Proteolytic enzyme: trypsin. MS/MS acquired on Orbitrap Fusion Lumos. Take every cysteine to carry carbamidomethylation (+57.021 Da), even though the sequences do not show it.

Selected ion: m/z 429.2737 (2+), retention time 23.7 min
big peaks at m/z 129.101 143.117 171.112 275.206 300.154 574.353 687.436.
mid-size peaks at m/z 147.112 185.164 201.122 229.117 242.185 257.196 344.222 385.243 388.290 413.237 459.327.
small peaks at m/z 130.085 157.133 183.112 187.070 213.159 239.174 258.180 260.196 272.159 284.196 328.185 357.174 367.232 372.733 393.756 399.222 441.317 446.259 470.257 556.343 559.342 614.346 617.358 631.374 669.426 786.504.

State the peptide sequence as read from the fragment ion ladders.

A neutral mass of 856.533 Da follows from the precursor at m/z 429.2737 with charge 2+.

Take water plus a proton (19.018) as the start and read the y series from the C-terminus:
y1 147.112: +128.094 = K
y2 275.206: +128.094 = K
y3 388.290: +113.084 = L/I
y4 459.327: +71.037 = A
y5 574.353: +115.026 = D
y6 687.436: +113.083 = L/I
y7 786.504: +99.068 = V
From the final y ion to the whole peptide (MH+): 71.04 = A

b series from the N-terminal end, starting value H+ (1.007):
b2 171.112: +170.105 = a gap (could be A + V, or G + L/I, in either order)
b3 284.196: +113.084 = L/I
b4 399.222: +115.026 = D
b5 470.257: +71.035 = A
Last b ion to whole peptide (MH+, less water): 369.27 = a stretch that the mass alone does not identify

The sequence assigned to this spectrum is AVLDAIKK, and its computed mass is 856.538 Da. The mass differences alone cannot distinguish L from I.

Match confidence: very high, 99%
Labelled peaks: 143.12 = a(2), 687.44 = y(6), 300.15 = internal LDA, 129.10 = y(1)-18, 574.35 = y(5), 275.21 = y(2), 171.11 = b(2), 459.33 = y(4), 385.24 = y(7)-17^2, 229.12 = internal LD, 201.12 = internal LD-28, 147.11 = y(1), 388.29 = y(3), 242.19 = internal IK, 413.24 = internal LDAI, 257.20 = y(2)-18, 344.22 = y(6)^2, 185.16 = internal VL-28, 130.09 = y(1)-17, 786.50 = y(7), 669.43 = y(6)-18, 556.34 = y(5)-18, 399.22 = b(4), 393.76 = y(7)^2, 213.16 = internal VL, 187.07 = internal DA, 258.18 = y(2)-17, 284.20 = b(3), 470.26 = b(5), 328.19 = internal VLD, 441.32 = y(4)-18